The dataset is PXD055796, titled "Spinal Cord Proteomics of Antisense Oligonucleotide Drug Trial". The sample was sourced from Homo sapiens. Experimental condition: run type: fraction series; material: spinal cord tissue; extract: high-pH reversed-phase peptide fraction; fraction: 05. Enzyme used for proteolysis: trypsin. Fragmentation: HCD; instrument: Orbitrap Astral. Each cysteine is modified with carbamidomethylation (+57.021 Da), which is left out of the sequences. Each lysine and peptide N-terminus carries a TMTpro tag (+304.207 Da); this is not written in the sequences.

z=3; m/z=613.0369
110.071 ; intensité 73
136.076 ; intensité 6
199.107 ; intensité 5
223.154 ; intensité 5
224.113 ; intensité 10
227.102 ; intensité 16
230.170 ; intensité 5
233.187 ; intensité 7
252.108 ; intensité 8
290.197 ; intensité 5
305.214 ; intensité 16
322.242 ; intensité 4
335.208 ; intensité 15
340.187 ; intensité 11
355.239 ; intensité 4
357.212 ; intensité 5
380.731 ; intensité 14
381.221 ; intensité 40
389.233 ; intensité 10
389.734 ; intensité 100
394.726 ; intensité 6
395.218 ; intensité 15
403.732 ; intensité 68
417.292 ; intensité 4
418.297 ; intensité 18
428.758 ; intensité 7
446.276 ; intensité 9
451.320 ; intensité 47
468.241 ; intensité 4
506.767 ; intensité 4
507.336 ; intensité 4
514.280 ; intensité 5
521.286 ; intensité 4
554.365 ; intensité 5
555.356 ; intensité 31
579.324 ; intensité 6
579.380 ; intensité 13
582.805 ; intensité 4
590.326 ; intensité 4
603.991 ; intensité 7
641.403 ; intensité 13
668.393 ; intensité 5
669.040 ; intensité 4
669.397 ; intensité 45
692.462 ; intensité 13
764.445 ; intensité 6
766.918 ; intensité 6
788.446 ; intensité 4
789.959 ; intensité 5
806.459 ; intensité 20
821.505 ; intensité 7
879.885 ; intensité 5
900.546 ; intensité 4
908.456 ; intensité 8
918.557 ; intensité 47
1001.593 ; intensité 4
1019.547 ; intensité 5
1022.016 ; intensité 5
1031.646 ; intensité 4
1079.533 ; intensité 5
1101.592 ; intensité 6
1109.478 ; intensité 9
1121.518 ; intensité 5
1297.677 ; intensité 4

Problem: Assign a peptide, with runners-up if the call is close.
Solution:
1. IHNHLPEIQK, 99%

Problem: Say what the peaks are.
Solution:
451.320 → y1
579.380 → y2
290.197 → y2²⁺
692.462 → y3
821.505 → y4
918.557 → y5
1031.646 → y6
418.297 → b1
555.356 → b2
669.397 → b3
335.208 → b3²⁺
806.459 → b4
403.732 → b4²⁺
900.546 → y5-H2O
788.446 → b4-H2O
394.726 → b4-H2O²⁺
395.218 → b4-NH3²⁺
641.403 → a3
199.107 → internal PE-CO
224.113 → internal HN-CO
227.102 → internal PE
252.108 → internal HN
340.187 → internal LPE
468.241 → internal PEIQ
110.071 → imm H
305.214 → tag ion

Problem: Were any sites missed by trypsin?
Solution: Zero.

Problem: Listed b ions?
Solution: b1, b2, b3 and b4.